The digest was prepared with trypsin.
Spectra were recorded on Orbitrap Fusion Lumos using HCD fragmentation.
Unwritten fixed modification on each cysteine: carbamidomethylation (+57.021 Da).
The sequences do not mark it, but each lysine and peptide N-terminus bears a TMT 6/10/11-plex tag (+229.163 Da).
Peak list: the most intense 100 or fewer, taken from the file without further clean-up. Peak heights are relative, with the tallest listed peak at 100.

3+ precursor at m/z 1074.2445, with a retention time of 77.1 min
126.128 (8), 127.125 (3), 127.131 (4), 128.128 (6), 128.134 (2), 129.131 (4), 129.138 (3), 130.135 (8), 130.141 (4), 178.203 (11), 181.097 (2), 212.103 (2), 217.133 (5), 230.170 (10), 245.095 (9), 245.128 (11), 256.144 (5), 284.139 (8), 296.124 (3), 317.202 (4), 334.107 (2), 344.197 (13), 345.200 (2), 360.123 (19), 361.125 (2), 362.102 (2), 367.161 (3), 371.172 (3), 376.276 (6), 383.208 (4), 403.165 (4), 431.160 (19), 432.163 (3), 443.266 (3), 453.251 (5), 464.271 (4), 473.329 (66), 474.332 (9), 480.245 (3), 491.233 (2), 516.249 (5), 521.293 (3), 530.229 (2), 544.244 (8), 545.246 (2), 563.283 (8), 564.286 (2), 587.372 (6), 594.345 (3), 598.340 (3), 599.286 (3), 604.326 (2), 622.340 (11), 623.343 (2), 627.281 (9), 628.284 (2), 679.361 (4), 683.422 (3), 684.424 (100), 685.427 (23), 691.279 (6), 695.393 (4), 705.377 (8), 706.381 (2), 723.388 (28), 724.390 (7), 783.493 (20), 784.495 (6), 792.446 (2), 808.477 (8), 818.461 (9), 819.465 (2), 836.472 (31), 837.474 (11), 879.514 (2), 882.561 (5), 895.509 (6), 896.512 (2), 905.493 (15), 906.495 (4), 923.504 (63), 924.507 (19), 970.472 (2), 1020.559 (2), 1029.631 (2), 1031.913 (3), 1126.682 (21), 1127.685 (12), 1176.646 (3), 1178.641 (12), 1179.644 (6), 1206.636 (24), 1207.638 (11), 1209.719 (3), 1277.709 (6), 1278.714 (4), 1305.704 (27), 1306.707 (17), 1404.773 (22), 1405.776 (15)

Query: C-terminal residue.
Lysine, written K.

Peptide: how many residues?
25 amino acid residues.

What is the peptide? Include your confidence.
#1 SFGTTISPWVVPM[Oxidation]DALM[Oxidation]PFVVPNPK (0.99)

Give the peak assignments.
684.424 y4; 473.329 y2; 923.504 b7; 836.472 b6; 723.388 b5; 1305.704 b10; 1206.636 b9; 685.427 y4 iso1; 1404.773 b11; 1126.682 y8; 783.493 y5; 924.507 b7 iso1; 360.123 int. PM[Oxidation]D; 431.160 int. PM[Oxidation]DA; 1306.707 b10 iso1; 1405.776 b11 iso1; 905.493 b7-H2O; 344.197 int. PFV; 1127.685 y8 iso1; 1178.641 a9; 245.128 int. PF; 1207.638 b9 iso1; 837.474 b6 iso1; 622.340 b4; 230.170 tag ion; 474.332 y2 iso1; 818.461 b6-H2O; 245.095 int. PM[Oxidation]; 284.139 int. PW; 126.128 reporter; 705.377 b5-H2O; 544.244 int. PM[Oxidation]DAL; 808.477 a6; 130.135 reporter; 724.390 b5 iso1; 128.128 reporter; 587.372 y3; 376.276 y1; 784.495 y5 iso1; 895.509 a7; 1277.709 a10; 691.279 int. PM[Oxidation]DALM[Oxidation]; 1179.644 a9 iso1; 217.133 int. PF-CO; 256.144 int. PW-CO; 882.561 y6; 906.495 b7-H2O iso1; 127.131 reporter; 1278.714 a10 iso1; 383.208 int. PWV; 695.393 a5; 317.202 b1; 130.141 reporter; 464.271 b2; 129.131 reporter; 521.293 b3; 443.266 int. PFVV; 127.125 reporter; 432.163 int. PM[Oxidation]DA iso1; 129.138 reporter; 371.172 int. SPW; 1209.719 y9-CH4SO; 594.345 a4; 819.465 b6-H2O iso1; 623.343 b4 iso1; 491.233 int. M[Oxidation]PFV; 128.134 reporter; 334.107 int. M[Oxidation]DA; 1020.559 b8; 706.381 b5-H2O iso1; 212.103 int. PN; 345.200 int. PFV iso1; 361.125 int. PM[Oxidation]D iso1; 604.326 b4-H2O; 545.246 int. PM[Oxidation]DAL iso1; 896.512 a7 iso1; 1029.631 y7

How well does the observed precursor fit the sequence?
From the calculated m/z, 1074.2445, an error of 0.0 ppm follows.